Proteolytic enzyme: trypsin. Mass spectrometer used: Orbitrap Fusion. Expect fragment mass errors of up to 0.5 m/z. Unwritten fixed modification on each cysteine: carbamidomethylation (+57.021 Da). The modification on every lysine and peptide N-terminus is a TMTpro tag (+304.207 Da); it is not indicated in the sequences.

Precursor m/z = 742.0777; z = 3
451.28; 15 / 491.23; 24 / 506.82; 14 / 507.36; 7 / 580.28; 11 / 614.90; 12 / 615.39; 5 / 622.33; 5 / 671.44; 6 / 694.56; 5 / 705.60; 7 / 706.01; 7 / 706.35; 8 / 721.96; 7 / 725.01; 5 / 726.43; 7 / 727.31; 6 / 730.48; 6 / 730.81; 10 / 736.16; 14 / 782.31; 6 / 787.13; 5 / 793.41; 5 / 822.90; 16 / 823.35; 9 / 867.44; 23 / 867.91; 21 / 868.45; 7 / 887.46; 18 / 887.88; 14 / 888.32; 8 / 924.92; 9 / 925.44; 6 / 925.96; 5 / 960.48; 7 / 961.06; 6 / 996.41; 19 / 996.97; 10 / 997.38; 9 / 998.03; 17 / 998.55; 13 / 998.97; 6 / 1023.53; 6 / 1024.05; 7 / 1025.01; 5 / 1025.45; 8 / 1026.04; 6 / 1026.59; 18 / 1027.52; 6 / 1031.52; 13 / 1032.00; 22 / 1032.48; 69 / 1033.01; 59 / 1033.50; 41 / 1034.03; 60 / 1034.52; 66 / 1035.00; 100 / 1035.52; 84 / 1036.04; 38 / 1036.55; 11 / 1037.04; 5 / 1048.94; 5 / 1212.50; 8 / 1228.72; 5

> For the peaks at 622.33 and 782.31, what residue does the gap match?
The gap is 159.98, which matches cysteine (C) with carbamidomethylation, residue mass 160.03.

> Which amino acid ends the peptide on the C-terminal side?
K = lysine.

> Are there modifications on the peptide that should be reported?
No, there is none to report.

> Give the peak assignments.
y(1) +K at 451.28, y(2) +E at 580.28, y(3) 2+ +K at 506.82, y(5) +SE at 1228.72, y(5) 2+ at 614.90, y(6) 2+ +L at 671.44, y(7) 2+ +T at 721.96, y(9) 2+ +MC at 867.44, y(10) 2+ +D at 924.92, b(2) +AD at 491.23, b(3) +M at 622.33, b(4) +C at 782.31, b(6) +TL at 996.41, b(8) +SE at 1212.50, b(9) 2+ +K at 822.90, b(10) 2+ +E at 887.46, parent-H2O 3+ at 736.16

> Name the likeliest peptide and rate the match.
1. ADMCTLSEKEK [0.99]